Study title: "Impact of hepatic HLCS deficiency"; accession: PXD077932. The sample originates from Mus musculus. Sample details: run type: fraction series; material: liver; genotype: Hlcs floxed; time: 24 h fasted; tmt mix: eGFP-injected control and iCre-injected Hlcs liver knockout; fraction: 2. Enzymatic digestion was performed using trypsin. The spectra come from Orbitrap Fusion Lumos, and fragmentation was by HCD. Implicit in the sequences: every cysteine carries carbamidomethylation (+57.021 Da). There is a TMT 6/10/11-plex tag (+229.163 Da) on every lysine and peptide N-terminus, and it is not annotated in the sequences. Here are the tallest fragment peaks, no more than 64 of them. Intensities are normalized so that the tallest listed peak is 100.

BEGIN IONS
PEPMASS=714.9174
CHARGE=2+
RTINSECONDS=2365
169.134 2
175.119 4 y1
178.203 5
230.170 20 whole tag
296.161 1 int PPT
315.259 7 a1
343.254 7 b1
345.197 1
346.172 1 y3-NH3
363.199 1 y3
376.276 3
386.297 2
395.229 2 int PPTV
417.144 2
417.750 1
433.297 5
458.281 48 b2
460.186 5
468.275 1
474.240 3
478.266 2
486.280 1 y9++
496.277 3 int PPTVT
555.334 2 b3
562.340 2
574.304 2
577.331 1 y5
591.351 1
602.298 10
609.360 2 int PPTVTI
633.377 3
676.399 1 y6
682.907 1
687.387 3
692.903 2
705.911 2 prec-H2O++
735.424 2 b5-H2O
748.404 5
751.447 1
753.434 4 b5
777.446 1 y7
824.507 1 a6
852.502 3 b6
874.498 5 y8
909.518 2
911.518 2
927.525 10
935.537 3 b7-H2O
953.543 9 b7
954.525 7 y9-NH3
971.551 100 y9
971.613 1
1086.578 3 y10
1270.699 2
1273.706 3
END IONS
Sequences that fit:
1) IDPPTVTITSR (confidence 0.99)
Elemental formula: C60[13C]4H110N15[15N]O20 | Calculated mass: 1427.8187 Da | From protein: Zinc-alpha-2-glycoprotein (Azgp1, Q64726) | Residues: 199-209 | Species: Mus musculus | Order taken from the database: T9-S10